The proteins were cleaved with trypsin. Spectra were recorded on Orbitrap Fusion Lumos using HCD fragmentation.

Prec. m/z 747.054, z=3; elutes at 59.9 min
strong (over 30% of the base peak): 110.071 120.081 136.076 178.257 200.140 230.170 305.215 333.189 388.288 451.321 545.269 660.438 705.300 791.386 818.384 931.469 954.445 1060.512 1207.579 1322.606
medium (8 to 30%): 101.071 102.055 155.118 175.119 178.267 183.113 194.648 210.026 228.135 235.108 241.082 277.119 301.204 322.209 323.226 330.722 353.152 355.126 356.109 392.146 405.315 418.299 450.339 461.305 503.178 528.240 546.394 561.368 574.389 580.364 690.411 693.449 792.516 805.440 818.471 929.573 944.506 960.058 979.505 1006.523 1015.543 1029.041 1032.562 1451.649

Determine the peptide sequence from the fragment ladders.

The neutral mass is 2238.140 Da for the 3+ precursor at m/z 747.054.

Here is the y series, read from the C-terminus and starting from water plus a proton (19.018):
y1 175.119: +156.101 = R
y3 333.189: +158.070 = tentatively A + S, or G + T, order unknown
y5 545.269: +212.080 = tentatively D + P, order unknown
y6 705.300: +160.031 = C(+57.02)
y7 818.384: +113.084 = L/I
y8 931.469: +113.085 = L/I
y9 1060.512: +129.043 = E
y10 1207.579: +147.067 = F
y11 1322.606: +115.027 = D
y12 1451.649: +129.043 = E
From: last y ion; to: whole peptide (MH+); difference: 787.50 = a stretch of undetermined residues

The b ions, taken from the N-terminus, build up from a proton (1.007):
b2 228.135: +227.128 = tentatively A + R, or L/I + N, or Q + V, order unknown
b3 660.438: +432.303 = K(+304.21)
b? 1032.562: +372.124 = a stretch of undetermined residues

The complement of y 1451.649 lies 128.07 from b 660.438: Q

Result: [227.128]K(+304.21)QEDFELLC(+57.02)[212.080][158.070]R, incomplete where a mass is shown. I and L are not distinguished.

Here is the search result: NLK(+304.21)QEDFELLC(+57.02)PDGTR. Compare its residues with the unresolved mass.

NL weighs 227.127, for the gap of 227.128.
PD weighs 212.080, for the gap of 212.080.
GT weighs 158.069, for the gap of 158.070.
Its calculated mass is 2238.128 Da, and the precursor gives 2238.140.

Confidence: 99%
Peak assignments: {"101.071": "immonium Q", "102.055": "immonium E", "120.081": "immonium F", "175.119": "y1", "200.140": "a2", "228.135": "b2", "277.119": "internal-FE", "305.215": "whole tag", "322.209": "b3-NH3 2+", "330.722": "b3 2+", "333.189": "y3", "353.152": "y6 2+", "392.146": "internal-EDF", "528.240": "y5-NH3", "545.269": "y5", "546.394": "internal-LK(+304.21)", "561.368": "internal-K(+304.21)Q", "660.438": "b3", "690.411": "internal-K(+304.21)QE", "705.300": "y6", "805.440": "internal-K(+304.21)QED", "818.384": "y7", "931.469": "y8", "1015.543": "b6-NH3", "1032.562": "b6", "1060.512": "y9", "1207.579": "y10", "1322.606": "y11", "1451.649": "y12"}